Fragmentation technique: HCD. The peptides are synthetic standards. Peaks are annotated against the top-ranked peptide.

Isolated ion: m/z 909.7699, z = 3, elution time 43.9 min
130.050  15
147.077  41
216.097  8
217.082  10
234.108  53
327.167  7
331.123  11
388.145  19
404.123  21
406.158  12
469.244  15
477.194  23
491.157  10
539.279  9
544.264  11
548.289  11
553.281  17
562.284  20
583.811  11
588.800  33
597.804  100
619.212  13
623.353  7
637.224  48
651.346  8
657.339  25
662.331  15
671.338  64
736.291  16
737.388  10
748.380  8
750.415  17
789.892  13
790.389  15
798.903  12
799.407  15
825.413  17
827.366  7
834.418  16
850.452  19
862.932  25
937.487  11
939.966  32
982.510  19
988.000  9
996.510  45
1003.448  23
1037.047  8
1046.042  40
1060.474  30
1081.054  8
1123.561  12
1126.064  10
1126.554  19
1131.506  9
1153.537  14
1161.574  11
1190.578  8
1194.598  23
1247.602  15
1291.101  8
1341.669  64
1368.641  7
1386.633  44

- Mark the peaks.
  y1 +Q at 147.08; y2 +S at 234.11; y4 +GD at 406.16; y5 +A at 477.19; y6 +C(cam) at 637.22; y7 +V at 736.29; y10 +PGL at 1003.45; y11 +G at 1060.47; y12 +A at 1131.51; y15 +PGT at 1386.63; b7 at 850.45; b8 +S at 937.49; b8^2 at 469.24; b9 +W at 1123.56; b9^2 at 562.28; b10 +A at 1194.60; b10^2 at 597.80; b11 +F at 1341.67; b11^2 at 671.34; b13^2 +PG at 748.38; b14^2 +T at 798.90; b15^2 +A at 834.42; b16^2 +G at 862.93; b18^2 +PG at 939.97; b19^2 +L at 996.51; b20^2 +V at 1046.04; b21^2 +C(cam) at 1126.06; b22^2 +A at 1161.57; b24^2 +GD at 1247.60; b25^2 +S at 1291.10; y1-NH3 at 130.05; y2-H2O at 216.10; y2-NH3 at 217.08; y3-H2O at 331.12; y4-H2O at 388.15; y6-H2O at 619.21; b9-H2O^2 at 553.28; b10-H2O^2 at 588.80; b11-H2O^2 at 662.33; b14-H2O^2 at 789.89; b14-NH3^2 at 790.39; b15-H2O^2 at 825.41; b19-NH3^2 at 988.00; b20-H2O^2 at 1037.05; PGTA internal at 327.17; C(cam)AGD internal at 404.12; b14^2 iso1 at 799.41

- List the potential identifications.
  EVRSQHLSWAFPGTAGPGLVC(cam)AGDSQ, high

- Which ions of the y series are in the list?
  y1, y2, y4, y5, y6, y7, y10, y11, y12 and y15.